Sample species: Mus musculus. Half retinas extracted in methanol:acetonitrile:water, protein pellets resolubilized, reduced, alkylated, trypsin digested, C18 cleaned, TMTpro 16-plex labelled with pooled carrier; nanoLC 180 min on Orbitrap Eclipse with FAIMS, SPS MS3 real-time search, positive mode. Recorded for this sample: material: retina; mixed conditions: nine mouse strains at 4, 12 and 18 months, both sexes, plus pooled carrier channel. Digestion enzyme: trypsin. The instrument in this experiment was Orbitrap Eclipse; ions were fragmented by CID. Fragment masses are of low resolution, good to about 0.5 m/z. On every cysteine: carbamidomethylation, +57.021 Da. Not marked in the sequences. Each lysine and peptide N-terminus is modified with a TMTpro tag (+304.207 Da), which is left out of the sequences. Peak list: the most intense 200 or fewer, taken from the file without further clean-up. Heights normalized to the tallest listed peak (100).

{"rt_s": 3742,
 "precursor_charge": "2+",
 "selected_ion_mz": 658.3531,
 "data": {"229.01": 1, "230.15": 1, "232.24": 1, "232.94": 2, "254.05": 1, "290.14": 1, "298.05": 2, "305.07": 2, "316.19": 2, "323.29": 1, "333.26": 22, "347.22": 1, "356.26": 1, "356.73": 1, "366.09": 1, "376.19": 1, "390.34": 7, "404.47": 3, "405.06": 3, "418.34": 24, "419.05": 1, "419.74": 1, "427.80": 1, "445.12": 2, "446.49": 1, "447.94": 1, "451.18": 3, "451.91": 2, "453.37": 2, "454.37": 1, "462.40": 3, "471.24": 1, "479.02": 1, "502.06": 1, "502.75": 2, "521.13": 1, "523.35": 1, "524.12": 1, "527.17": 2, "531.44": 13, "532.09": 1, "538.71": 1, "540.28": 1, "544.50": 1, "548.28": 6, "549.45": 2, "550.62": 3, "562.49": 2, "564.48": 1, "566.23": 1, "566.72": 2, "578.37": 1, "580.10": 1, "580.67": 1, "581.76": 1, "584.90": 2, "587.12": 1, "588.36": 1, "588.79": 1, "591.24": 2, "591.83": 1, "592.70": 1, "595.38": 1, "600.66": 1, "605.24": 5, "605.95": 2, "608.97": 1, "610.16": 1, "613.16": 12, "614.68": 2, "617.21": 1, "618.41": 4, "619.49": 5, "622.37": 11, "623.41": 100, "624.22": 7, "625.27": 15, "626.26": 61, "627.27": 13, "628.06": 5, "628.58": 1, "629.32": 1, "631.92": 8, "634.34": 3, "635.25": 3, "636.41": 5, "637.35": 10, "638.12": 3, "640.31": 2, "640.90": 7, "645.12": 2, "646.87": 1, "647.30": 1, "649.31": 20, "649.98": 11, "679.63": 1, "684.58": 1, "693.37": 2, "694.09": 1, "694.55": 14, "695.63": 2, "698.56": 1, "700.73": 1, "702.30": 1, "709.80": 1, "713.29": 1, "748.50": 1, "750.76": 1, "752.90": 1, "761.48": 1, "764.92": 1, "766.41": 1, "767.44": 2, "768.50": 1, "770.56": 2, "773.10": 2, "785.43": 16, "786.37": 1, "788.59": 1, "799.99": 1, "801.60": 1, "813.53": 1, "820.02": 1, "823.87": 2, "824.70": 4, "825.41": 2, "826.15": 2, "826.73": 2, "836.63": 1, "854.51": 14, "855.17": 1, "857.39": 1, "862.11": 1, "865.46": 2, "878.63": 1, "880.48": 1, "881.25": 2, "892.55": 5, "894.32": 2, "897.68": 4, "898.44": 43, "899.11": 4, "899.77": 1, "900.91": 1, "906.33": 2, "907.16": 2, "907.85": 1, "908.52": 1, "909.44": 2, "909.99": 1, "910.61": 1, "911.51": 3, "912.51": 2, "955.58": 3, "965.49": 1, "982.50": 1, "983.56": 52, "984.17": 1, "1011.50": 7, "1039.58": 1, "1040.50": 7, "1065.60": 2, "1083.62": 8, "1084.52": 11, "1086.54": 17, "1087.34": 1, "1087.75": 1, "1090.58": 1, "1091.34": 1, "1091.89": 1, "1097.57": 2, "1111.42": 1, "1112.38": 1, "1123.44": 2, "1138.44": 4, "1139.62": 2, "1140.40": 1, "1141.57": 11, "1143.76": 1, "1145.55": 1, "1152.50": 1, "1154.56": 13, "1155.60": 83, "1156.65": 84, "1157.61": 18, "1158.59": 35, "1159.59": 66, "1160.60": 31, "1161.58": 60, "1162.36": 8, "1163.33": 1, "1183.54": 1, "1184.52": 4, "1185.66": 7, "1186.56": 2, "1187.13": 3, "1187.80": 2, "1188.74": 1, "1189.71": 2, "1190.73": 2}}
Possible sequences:
1. LLYCEGTR	99%
Modified residues: only the fixed ones; Calculated monoisotopic mass: 1314.6927 Da; Error: -0.8 ppm; Matched intensity: 22%; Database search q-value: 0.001; Source protein: 1-acyl-sn-glycerol-3-phosphate acyltransferase gamma (Agpat3, Q9D517); Order not fixed by the main ion series: none
Peaks accounted for:
mz,ion
333.26,y3
462.40,y4
622.37,y5
785.43,y6
898.44,y7
418.34,b1
531.44,b2
694.55,b3
854.51,b4
983.56,b5
1040.50,b6
1141.57,b7
605.24,y5-NH3
390.34,a1
955.58,a5
649.31,p-H2O²⁺
695.63,b3 iso1
786.37,y6 iso1